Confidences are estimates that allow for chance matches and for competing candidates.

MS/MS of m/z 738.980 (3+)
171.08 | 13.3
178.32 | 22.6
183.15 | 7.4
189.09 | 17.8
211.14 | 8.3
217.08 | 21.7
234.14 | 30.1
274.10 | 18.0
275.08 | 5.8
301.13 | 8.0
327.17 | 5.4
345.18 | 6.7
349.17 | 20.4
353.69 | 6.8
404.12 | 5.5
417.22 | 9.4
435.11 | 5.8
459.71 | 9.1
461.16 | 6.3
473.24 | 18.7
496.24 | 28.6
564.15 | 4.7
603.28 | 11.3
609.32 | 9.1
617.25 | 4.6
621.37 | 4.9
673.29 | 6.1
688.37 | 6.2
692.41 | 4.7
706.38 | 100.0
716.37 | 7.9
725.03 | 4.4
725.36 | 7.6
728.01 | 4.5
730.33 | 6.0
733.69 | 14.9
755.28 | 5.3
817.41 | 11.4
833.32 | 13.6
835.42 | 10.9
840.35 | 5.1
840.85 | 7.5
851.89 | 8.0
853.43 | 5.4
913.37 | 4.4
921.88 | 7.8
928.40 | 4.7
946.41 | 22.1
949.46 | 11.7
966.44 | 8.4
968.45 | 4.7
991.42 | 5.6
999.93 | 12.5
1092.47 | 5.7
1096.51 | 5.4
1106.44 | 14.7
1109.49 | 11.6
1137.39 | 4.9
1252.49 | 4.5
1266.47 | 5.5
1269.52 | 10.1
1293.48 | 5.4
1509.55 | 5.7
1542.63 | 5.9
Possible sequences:
1. TDGVYHC[Carbamidomethyl]IC[Carbamidomethyl]C[Carbamidomethyl]NEPLFDSK (very strong, 99%)
Chemical formula: C93H139N25O32S3; Monoisotopic mass: 2213.9180 Da; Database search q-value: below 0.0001; Measured neutral mass: 2213.918 Da
Peaks accounted for:
183.15 int(PL-CO)
189.09 a2
211.14 int(PL)
217.08 b2
234.14 y2
274.10 b3
275.08 int(C[Carbamidomethyl]N)
301.13 int(YH)
345.18 y6-NH3 2+
349.17 y3
353.69 y6 2+
404.12 int(C[Carbamidomethyl]NE)
435.11 int(C[Carbamidomethyl]C[Carbamidomethyl]N)
461.16 int(YHC[Carbamidomethyl])
473.24 int(PLFD)
496.24 y4
564.15 int(C[Carbamidomethyl]C[Carbamidomethyl]NE)
609.32 y5
673.29 b6
688.37 y6-H2O
706.38 y6
755.28 b12 2+
817.41 y7-H2O
833.32 b7
835.42 y7
840.35 y13 2+
840.85 y13 2+ 13C
913.37 y14-NH3 2+
921.88 y14 2+
928.40 b8-H2O
946.41 b8
949.46 y8
999.93 y16 2+
1092.47 y9-NH3
1106.44 b9
1109.49 y9
1252.49 y10-NH3
1266.47 b10
1269.52 y10
1509.55 b12
1542.63 y12

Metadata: The study asks whether a non-polymerizing form of uromodulin that keeps the external hydrophobic patch (THP+EHP) exists in urine and serum. Uromodulin was immunoprecipitated from human urine (after removing polymerizing THP) or from serum and digested with trypsin or chymotrypsin to map its C terminus by LC-MS/MS with different fragmentation modes. Recorded for this sample: organism: Homo sapiens; method: Orbitrap Fusion Lumos, trypsin digest, EThcD. The enzyme used for digestion was trypsin. Acquired with HCD fragmentation.